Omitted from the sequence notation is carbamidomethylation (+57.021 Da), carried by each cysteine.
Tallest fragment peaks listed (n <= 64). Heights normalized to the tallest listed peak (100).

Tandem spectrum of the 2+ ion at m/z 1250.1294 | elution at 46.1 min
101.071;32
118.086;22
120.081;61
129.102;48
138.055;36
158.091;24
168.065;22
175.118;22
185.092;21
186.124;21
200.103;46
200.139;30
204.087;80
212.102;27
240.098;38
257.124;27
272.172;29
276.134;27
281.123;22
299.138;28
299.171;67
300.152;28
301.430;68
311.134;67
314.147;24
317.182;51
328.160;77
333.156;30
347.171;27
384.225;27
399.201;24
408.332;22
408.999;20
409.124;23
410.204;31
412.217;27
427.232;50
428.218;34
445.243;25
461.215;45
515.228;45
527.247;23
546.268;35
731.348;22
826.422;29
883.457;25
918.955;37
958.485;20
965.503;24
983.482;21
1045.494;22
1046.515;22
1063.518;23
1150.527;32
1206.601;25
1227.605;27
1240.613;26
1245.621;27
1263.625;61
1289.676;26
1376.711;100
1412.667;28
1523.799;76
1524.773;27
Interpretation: SPNIDQLASHSLLFQNAFAQQAV, near certain
Modified residues: none
Formula: C111H171N31O35
Calculated monoisotopic mass: 2498.2554 Da
Precursor error: -4.5 ppm
Matched intensity: 55%
Neutral mass: 2498.244 Da
Termini: one end was not made by the enzyme
Fragment matches: 1376.711 b13 | 328.160 internal AQQ | 1523.799 b14 | 299.171 y3-H2O | 120.081 immonium F | 1263.625 b12 | 317.182 y3 | 427.232 y4-H2O | 461.215 internal FQNA | 918.955 b17^2+ | 428.218 y4-NH3 | 1150.527 b11 | 101.071 immonium Q | 333.156 internal NAF | 826.422 b15^2+ | 299.138 b3 | 300.152 y3-NH3 | 347.171 internal FAQ | 1245.621 b12-H2O | 384.225 a4 | 412.217 b4 | 1206.601 y22^2+ | 883.457 b16^2+ | 445.243 y4 | 314.147 internal QNA | 399.201 internal AQQA | 527.247 b5 | 1063.518 b10 | 118.086 y1 | 1045.494 b10-H2O | 281.123 b3-H2O | 983.482 b18-H2O^2+ | 185.092 b2

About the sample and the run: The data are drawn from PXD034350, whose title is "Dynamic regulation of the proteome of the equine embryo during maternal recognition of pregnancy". Source organism: Equus caballus. Experimental condition: material: embryo (conceptus). enzyme=trypsin. Instrument and fragmentation method: Q Exactive HF, HCD.